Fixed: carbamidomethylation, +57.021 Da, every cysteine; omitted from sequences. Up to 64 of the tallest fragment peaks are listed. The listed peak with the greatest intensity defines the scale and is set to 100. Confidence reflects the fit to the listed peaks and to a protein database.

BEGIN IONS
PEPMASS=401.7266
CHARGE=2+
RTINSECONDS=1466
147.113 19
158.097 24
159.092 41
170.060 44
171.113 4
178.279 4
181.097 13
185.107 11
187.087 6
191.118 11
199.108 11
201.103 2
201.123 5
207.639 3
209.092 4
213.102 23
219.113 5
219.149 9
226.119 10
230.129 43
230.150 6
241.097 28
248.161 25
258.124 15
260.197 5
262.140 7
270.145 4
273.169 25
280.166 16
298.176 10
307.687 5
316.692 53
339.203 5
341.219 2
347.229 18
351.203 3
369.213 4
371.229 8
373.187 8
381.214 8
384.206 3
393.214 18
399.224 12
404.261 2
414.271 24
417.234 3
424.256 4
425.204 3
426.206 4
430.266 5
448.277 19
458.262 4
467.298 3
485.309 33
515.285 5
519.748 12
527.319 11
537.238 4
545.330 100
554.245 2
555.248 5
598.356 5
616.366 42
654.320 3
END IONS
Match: WAPTVTK (99%)
Molecular formula: C38H59N9O10
Theoretical neutral mass: 801.4385 Da
Share of listed intensity explained: 54%
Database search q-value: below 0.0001
Observed mass: 801.439 Da
Order taken from the database: none
Fragment assignments: 545.330 (y5), 230.129 (a2), 616.366 (y6), 159.092 (immonium W), 248.161 (y2), 273.169 (y5^2+), 147.113 (y1), 448.277 (y4), 347.229 (y3), 393.214 (prec-NH3^2+), 280.166 (internal-PTV-H2O), 258.124 (b2), 181.097 (internal-PT-H2O), 399.224 (internal-PTVT), 527.319 (y5-H2O), 199.108 (internal-PT), 298.176 (internal-PTV), 230.150 (y2-H2O), 201.123 (internal-TV), 598.356 (y6-H2O), 430.266 (y4-H2O), 369.213 (internal-APTV), 171.113 (internal-PT-CO), 270.145 (internal-APT)

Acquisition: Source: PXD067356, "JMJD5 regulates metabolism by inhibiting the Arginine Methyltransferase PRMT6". The study covers Homo sapiens and Mus musculus. Recorded for this sample: genotype: JMJD5 wild type. The peptides result from digestion with trypsin. Peptides were fragmented with HCD and the spectra were recorded on Orbitrap Fusion Lumos.